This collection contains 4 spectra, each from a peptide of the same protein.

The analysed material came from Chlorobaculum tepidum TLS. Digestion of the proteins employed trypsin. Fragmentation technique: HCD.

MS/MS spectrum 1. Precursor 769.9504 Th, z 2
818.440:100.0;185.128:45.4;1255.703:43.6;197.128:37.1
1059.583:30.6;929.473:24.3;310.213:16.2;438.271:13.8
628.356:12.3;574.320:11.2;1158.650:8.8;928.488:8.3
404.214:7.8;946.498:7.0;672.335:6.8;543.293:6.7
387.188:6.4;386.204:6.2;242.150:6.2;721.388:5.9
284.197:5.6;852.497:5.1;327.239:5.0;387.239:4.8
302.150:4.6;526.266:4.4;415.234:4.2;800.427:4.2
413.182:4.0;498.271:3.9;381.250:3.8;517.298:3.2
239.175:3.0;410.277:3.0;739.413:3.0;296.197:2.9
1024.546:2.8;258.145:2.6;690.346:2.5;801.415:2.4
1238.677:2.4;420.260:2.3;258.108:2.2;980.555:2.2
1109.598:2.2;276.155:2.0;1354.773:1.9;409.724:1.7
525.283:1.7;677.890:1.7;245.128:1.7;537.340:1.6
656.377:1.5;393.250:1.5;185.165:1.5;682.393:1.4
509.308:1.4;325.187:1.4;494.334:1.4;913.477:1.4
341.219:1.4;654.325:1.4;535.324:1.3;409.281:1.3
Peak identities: {"276.155": "y2", "404.214": "y3", "517.298": "y4", "574.320": "y5", "721.388": "y6", "818.440": "y7", "409.724": "y7++", "946.498": "y8", "1059.583": "y9", "1158.650": "y10", "1255.703": "y11", "628.356": "y11++", "1354.773": "y12", "677.890": "y12++", "185.128": "b2", "284.197": "b3", "381.250": "b4", "258.145": "y2-H2O", "386.204": "y3-H2O", "387.188": "y3-NH3", "800.427": "y7-H2O", "801.415": "y7-NH3", "928.488": "y8-H2O", "929.473": "y8-NH3", "1238.677": "y11-NH3", "197.128": "internal-VP", "242.150": "internal-LQ", "245.128": "internal-PF", "258.108": "internal-QE", "296.197": "internal-VPV", "302.150": "internal-PFG", "310.213": "internal-IVP", "341.219": "internal-VLQ", "409.281": "internal-IVPV", "415.234": "internal-PFGI", "438.271": "internal-PVLQ", "535.324": "internal-PVLQP", "543.293": "internal-PFGIQ", "672.335": "internal-PFGIQE", "682.393": "internal-PVLQPF"}
Shortlist:
* AIVPVLQPFGIQEK (prob. 99%)

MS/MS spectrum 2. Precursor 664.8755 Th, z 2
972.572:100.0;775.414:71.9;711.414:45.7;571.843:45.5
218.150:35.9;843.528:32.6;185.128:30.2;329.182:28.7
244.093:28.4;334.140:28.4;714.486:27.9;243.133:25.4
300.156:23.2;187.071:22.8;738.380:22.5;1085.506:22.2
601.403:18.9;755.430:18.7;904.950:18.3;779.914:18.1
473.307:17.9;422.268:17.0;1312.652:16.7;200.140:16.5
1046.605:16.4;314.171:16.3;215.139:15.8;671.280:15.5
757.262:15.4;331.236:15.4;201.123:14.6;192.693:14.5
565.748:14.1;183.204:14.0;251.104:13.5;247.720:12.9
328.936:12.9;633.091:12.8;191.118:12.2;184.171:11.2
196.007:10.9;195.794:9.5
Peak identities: {"218.150": "y2", "331.236": "y3", "473.307": "y5", "601.403": "y6", "714.486": "y7", "843.528": "y8", "422.268": "y8++", "972.572": "y9", "571.843": "y11++", "187.071": "b2", "244.093": "b3", "200.140": "y2-H2O", "201.123": "y2-NH3", "300.156": "internal-EGI"}
Shortlist:
* GEGIEELKAAIAK (prob. 99%)

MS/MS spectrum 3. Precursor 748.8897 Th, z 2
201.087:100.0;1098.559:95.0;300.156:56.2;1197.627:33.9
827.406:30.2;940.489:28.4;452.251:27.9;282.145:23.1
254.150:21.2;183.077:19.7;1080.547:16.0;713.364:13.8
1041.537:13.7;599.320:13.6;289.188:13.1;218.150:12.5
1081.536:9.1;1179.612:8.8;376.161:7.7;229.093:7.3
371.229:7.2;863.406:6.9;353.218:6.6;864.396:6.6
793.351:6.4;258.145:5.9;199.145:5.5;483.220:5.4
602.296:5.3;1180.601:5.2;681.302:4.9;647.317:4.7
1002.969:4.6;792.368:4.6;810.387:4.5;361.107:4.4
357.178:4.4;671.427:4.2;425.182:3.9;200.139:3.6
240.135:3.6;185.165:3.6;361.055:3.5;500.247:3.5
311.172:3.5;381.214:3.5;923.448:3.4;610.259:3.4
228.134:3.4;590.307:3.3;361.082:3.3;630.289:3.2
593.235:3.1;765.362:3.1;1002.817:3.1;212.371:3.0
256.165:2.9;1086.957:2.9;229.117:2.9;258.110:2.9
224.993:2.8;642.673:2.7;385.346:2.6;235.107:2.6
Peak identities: {"218.150": "y2", "289.188": "y3", "452.251": "y4", "599.320": "y5", "713.364": "y6", "827.406": "y7", "940.489": "y8", "1041.537": "y9", "1098.559": "y10", "1197.627": "y11", "201.087": "b2", "300.156": "b3", "200.139": "y2-H2O", "810.387": "y7-NH3", "1080.547": "y10-H2O", "1081.536": "y10-NH3", "1179.612": "y11-H2O", "1180.601": "y11-NH3", "590.307": "y11-H2O++", "183.077": "b2-H2O", "282.145": "b3-H2O", "381.214": "b4-H2O", "199.145": "internal-VV", "228.134": "internal-LN", "229.093": "internal-NN", "235.107": "internal-YA", "240.135": "internal-VGT-H2O", "256.165": "internal-VVG", "258.145": "internal-VGT", "371.229": "internal-VGTL", "376.161": "internal-NNF", "425.182": "internal-NFY"}
Shortlist:
* EAVVGTLNNFYAAK (prob. 99%)

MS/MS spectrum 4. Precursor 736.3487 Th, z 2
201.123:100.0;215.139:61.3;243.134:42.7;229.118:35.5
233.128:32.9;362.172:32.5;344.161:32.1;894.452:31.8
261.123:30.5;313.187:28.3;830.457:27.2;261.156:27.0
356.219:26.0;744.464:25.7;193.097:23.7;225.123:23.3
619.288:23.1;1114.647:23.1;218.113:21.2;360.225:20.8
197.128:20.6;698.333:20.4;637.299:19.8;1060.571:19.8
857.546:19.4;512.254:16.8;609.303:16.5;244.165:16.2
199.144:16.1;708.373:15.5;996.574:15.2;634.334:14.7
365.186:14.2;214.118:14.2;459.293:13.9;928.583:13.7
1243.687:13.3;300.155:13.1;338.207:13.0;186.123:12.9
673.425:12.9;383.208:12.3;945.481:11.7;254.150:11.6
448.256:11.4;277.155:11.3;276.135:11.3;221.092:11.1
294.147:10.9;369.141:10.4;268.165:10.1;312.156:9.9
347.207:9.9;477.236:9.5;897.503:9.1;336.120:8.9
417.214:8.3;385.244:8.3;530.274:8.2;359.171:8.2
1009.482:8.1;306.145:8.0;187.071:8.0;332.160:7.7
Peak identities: {"294.147": "y2", "365.186": "y3", "512.254": "y4", "698.333": "y5", "894.452": "y7", "1009.482": "y8", "243.134": "b2", "300.155": "b3", "448.256": "y4-CH4SO", "634.334": "y5-CH4SO", "830.457": "y7-CH4SO", "945.481": "y8-CH4SO", "225.123": "b2-H2O", "215.139": "a2"}
Shortlist:
* ELGYDPVWFAM(+15.99)K (prob. 99%)

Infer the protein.
Ferrous iron transport protein B (feoB-1, Q8KBP3).

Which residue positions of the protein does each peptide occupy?
GEGIEELKAAIAK (166-178), ELGYDPVWFAMK (215-226), AIVPVLQPFGIQEK (575-588), EAVVGTLNNFYAAK (604-617).

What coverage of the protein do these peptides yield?
53 of 791 residues, which is 7%.